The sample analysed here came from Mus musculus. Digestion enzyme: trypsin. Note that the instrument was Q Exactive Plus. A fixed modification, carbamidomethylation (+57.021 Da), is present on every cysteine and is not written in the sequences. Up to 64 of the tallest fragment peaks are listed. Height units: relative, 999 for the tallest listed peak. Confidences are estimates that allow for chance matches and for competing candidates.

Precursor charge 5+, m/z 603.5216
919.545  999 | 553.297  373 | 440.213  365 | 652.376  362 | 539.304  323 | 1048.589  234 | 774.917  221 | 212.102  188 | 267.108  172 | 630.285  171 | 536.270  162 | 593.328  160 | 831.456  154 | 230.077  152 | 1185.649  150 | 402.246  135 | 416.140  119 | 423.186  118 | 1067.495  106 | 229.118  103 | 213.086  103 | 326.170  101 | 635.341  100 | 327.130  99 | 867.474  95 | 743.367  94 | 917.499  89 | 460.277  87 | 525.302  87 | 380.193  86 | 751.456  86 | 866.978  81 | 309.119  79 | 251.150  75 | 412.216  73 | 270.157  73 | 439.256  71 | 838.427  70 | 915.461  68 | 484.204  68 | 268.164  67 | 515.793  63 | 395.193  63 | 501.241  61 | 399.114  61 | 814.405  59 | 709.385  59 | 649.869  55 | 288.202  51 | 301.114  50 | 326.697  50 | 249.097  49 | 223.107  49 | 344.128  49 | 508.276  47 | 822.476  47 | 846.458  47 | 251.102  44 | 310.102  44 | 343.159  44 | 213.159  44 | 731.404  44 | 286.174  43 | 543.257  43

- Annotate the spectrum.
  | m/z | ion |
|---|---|
| 288.202 | y2 |
| 402.246 | y3 |
| 539.304 | y4 |
| 270.157 | y4++ |
| 326.697 | y5++ |
| 751.456 | y6 |
| 919.545 | y8 |
| 460.277 | y8++ |
| 1048.589 | y9 |
| 1185.649 | y10 |
| 593.328 | y10++ |
| 649.869 | y11++ |
| 731.404 | y12++ |
| 774.917 | y13++ |
| 831.456 | y14++ |
| 866.978 | y15++ |
| 917.499 | y16++ |
| 212.102 | b2 |
| 327.130 | b3 |
| 440.213 | b4 |
| 553.297 | b5 |
| 709.385 | b7 |
| 838.427 | b8 |
| 1067.495 | b10 |
| 515.793 | y9-H2O++ |
| 309.119 | b3-H2O |
| 310.102 | b3-NH3 |
| 423.186 | b4-NH3 |
| 536.270 | b5-NH3 |
| 635.341 | b6-NH3 |
| 412.216 | a4 |
| 525.302 | a5 |
| 213.086 | int PD |
| 213.159 | int LV |
| 223.107 | int SY-CO |
| 229.118 | int DI |
| 230.077 | int ND |
| 249.097 | int HE-H2O |
| 251.102 | int SY |
| 251.150 | int LH |
| 267.108 | int HE |
| 268.164 | int PAV |
| 286.174 | int LTA |
| 301.114 | int GEN |
| 326.170 | int PDI |
| 343.159 | int NDL |
| 380.193 | int LHE |
| 416.140 | int GEND |
| 439.256 | int PDIL |
| 501.241 | int SYLH |
| 543.257 | int YLHE |
| 867.474 | y15++ isotope |

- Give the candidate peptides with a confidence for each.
  NPDILVGENDLTALSYLHEPAVLHNLR, probability 99%

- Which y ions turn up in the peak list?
  y2, y3, y4, y5, y6, y8, y9, y10, y11, y12, y13, y14, y15 and y16.

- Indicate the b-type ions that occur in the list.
  b2, b3, b4, b5, b7, b8 and b10.

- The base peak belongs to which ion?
  m/z 919.545 is y8: the last 8 residues (PAVLHNLR), charge 1+.